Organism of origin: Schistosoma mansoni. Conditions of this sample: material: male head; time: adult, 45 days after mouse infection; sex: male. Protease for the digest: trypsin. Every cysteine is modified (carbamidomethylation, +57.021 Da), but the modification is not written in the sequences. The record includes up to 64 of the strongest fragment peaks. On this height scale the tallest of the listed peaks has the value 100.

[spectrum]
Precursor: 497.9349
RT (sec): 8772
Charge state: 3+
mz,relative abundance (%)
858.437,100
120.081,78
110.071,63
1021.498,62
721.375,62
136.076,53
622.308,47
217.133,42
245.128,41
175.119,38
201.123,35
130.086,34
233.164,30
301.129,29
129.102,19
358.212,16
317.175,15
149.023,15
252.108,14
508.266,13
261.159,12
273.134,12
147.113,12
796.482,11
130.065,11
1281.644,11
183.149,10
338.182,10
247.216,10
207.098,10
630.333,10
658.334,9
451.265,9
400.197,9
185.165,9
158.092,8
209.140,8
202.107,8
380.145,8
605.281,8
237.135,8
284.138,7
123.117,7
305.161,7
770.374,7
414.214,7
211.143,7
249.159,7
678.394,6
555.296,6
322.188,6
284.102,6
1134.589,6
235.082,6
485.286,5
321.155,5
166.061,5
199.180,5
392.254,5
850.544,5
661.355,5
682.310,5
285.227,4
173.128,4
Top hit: LPFIYHVNWFR [0.99]
Formula: C76H102N18O14
Calculated mass: 1490.7823 Da
Cleavages seen: 9 of 10
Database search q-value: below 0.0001
Observed mass: 1490.783 Da
Residues whose order the peaks leave open: L1-P2
Fragment ions: y1 (175.119), y2 (322.188), y3 (508.266), y4 (622.308), y5 (721.375), y6 (858.437), y7 (1021.498), y8 (1134.589), y9 (1281.644), b2 (211.143), b3 (358.212), y1-NH3 (158.092), y2-NH3 (305.161), y4-NH3 (605.281), a2 (183.149), HV-CO internal (209.140), PF-CO internal (217.133), FI-CO internal (233.164), HV internal (237.135), PF internal (245.128), FI internal (261.159), YH-CO internal (273.134), YH internal (301.129), YHV internal (400.197), IYH internal (414.214), PFIYH internal (658.334), imm(H) (110.071), imm(F) (120.081), imm(Y) (136.076)